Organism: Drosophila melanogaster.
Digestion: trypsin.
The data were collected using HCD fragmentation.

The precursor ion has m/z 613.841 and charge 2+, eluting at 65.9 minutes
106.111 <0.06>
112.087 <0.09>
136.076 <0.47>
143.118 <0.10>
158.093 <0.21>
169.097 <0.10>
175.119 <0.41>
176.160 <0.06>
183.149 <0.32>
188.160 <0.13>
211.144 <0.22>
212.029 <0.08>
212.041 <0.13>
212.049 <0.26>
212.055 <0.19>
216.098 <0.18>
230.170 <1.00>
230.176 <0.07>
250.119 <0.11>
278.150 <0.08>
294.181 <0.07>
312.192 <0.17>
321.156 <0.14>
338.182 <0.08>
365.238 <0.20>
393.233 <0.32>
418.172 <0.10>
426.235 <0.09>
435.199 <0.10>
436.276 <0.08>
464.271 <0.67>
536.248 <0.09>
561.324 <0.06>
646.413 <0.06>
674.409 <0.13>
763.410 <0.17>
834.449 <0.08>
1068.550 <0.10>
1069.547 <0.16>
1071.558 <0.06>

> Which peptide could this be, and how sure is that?
[+229.1629]-YAPITNYR, probability 99%

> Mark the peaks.
112.09 -> Imm-R-NH3, 136.08 -> Imm-Y, 158.09 -> y1-NH3, 169.10 -> int AP, 175.12 -> y1, 183.15 -> int PI-CO, 211.14 -> int PI, 216.10 -> int TN, 230.17 -> intact tag, 294.18 -> int PIT-H2O, 312.19 -> int PIT, 321.16 -> y2-NH3, 338.18 -> y2, 365.24 -> a1, 393.23 -> b1, 426.24 -> int PITN, 435.20 -> y3-NH3, 436.28 -> a2, 464.27 -> b2, 536.25 -> y4-NH3, 561.32 -> b3, 646.41 -> a4, 674.41 -> b4, 763.41 -> y6, 834.45 -> y7

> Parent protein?
Box A-binding factor (srp, P52172), residues 640 to 647 (shared; other genes: 1).

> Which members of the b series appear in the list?
b1, b2, b3 and b4.